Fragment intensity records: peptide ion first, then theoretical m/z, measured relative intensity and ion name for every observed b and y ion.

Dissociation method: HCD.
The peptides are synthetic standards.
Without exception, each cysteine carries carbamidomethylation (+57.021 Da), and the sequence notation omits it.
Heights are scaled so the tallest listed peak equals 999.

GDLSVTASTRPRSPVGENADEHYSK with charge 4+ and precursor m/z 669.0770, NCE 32
147.113 30 y1+
173.056 100 b2+
234.145 100 y2+
267.637 20 y4++
286.140 80 b3+
332.158 10 y5++
373.172 60 b4+
389.672 20 y6++
397.208 110 y3+
425.190 20 y7++
482.212 30 y8++
534.267 60 y4+
663.310 100 y5+
664.849 40 b13++
677.328 30 y18+++
701.007 30 y19+++
713.376 50 b14++
734.689 270 y20+++
759.700 10 b22+++
762.910 20 b15++
767.712 350 y21+++
778.337 100 y6+
796.723 999 y22+++
834.417 230 y23+++
843.398 20 y15++
849.374 60 y7+
855.942 120 b17++
912.964 90 b18++
963.417 30 y8+
1005.996 40 b20++
1070.517 30 b21++
1101.530 10 y20++

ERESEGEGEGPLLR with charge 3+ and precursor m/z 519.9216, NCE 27
175.119 80 y1+
249.674 220 y4++
278.184 220 y5++
286.151 30 b2+
288.203 130 y2+
344.648 10 b6++
371.216 40 y7++
401.287 100 y3+
409.170 50 b7++
415.194 30 b3+
437.680 40 b8++
498.340 450 y4+
502.226 70 b4+
530.713 20 b10++
555.361 999 y5+
631.268 250 b5+
684.404 170 y6+
688.290 290 b6+
741.425 390 y7+
817.332 410 b7+
870.468 20 y8+
874.354 250 b8+
927.489 20 y9+
1003.396 100 b9+
1060.418 50 b10+

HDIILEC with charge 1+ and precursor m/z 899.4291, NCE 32
179.048 50 y1+
253.093 839 b2+
308.091 40 y2+
366.177 999 b3+
421.175 40 y3+
479.261 789 b4+
592.345 290 b5+
721.388 190 b6+

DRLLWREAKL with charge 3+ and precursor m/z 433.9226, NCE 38
132.102 999 y1+
260.197 856 y2+
272.135 357 b2+
385.219 250 b3+
420.746 392 b6++
485.267 785 b7++
498.303 321 b4+
520.785 357 b8++
584.833 392 b9++
684.383 71 b5+
802.457 71 y6+
915.541 71 y7+

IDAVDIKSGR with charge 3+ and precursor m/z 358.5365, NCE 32
175.119 240 y1+
224.137 80 y4++
229.118 160 b2+
232.140 70 y2+
280.679 190 y5++
300.155 40 b3+
319.172 579 y3+
338.193 180 y6++
387.727 150 y7++
423.246 70 y8++
447.267 799 y4+
480.759 70 y9++
560.352 589 y5+
675.378 999 y6+
774.447 180 y7+

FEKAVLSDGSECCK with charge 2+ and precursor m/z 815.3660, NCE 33
147.113 119 y1+
277.118 143 b2+
307.143 333 y2+
405.213 119 b3+
467.174 428 y3+
476.250 714 b4+
575.319 357 b5+
677.310 262 y12++
688.403 95 b6+
740.270 547 y6+
855.297 333 y7+
942.329 833 y8+
1055.413 999 y9+
1154.482 380 y10+
1225.519 428 y11+

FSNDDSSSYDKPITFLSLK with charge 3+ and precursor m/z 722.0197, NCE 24
147.113 32 y1+
235.108 337 b2+
260.197 11 y2+
347.229 32 y3+
349.151 21 b3+
459.787 53 y8++
464.178 63 b4+
523.834 53 y9++
579.205 42 b5+
581.348 21 y10++
607.381 21 y5+
662.879 32 y11++
706.395 74 y12++
708.429 53 y6+
749.911 105 y13++
793.427 210 y14++
821.513 21 y7+
850.941 242 y15++
908.454 273 y16++
918.566 179 y8+
965.476 999 y17++
1008.992 683 y18++
1046.661 21 y9+
1118.391 32 b10+
1161.688 11 y10+

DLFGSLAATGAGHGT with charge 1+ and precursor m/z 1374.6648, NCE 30
229.118 90 b2+
314.146 529 y3+
371.167 380 y4+
376.187 60 b3+
433.208 90 b4+
442.204 260 y5+
499.226 989 y6+
520.240 160 b5+
600.274 999 y7+
633.324 100 b6+
671.311 819 y8+
704.361 290 b7+
742.348 569 y9+
775.398 180 b8+
855.432 160 y10+
876.446 110 b9+
933.468 50 b10+
942.464 190 y11+
999.485 280 y12+
1004.505 110 b11+
1061.526 100 b12+
1146.554 150 y13+
1198.585 410 b13+
1255.607 310 b14+
1259.638 180 y14+

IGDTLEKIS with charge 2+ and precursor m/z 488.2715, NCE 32
106.050 899 y1+
171.113 999 b2+
286.140 350 b3+
347.229 669 y3+
387.187 519 b4+
476.271 689 y4+
589.356 480 y5+
690.403 440 y6+
805.430 759 y7+
870.493 330 b8+

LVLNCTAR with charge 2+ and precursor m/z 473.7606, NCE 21
175.119 10 y1+
213.160 500 b2+
326.244 50 b3+
347.204 30 y3+
367.684 280 y6++
417.219 60 y7++
440.287 20 b4+
507.234 80 y4+
621.277 270 y5+
734.361 999 y6+
833.430 70 y7+